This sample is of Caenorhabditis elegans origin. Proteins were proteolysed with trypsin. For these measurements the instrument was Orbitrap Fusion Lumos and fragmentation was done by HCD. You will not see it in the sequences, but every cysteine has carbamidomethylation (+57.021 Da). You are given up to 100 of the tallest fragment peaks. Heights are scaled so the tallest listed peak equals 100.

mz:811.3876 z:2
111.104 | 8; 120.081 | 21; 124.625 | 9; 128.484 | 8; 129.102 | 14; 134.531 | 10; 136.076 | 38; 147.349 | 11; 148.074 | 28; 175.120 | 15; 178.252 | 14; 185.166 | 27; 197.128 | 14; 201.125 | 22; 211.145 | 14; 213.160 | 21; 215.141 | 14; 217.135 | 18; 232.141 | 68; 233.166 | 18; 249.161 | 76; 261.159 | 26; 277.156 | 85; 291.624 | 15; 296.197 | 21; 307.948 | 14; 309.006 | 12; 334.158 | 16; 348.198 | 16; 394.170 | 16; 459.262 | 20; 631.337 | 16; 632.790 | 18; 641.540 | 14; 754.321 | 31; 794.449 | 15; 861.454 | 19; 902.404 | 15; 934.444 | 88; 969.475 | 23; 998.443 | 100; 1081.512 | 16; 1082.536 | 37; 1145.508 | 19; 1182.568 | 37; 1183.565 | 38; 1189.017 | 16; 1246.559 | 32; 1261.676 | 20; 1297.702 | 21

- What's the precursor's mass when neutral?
  1620.761 Da, where the mass equals 2 times (m/z − 1.00728).

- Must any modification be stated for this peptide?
  Affirmative: oxidation on M10 and deamidation on N11.

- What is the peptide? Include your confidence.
  * YLVTFPFPYM(ox)N(deam)GR	strong
* YLVTFPFP(ox)YMN(deam)GR	very weak
The peaks do not settle the modification site.

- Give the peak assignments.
  120.081	immonium F
136.076	immonium Y
175.120	y1
232.141	y2
249.161	a2
277.156	b2
459.262	b4-H2O
754.321	y6
934.444	y8-CH4SO
998.443	y8
1081.512	y9-CH4SO
1145.508	y9
1182.568	y10-CH4SO
1183.565	y10-CH4SO M+1
1246.559	y10

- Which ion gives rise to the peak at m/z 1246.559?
  m/z 1246.559 is due to y10, that is, the last 10 residues (TFPFPYMNGR), charge 1+.

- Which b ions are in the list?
  b2.

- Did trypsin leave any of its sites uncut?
  No missed cleavages.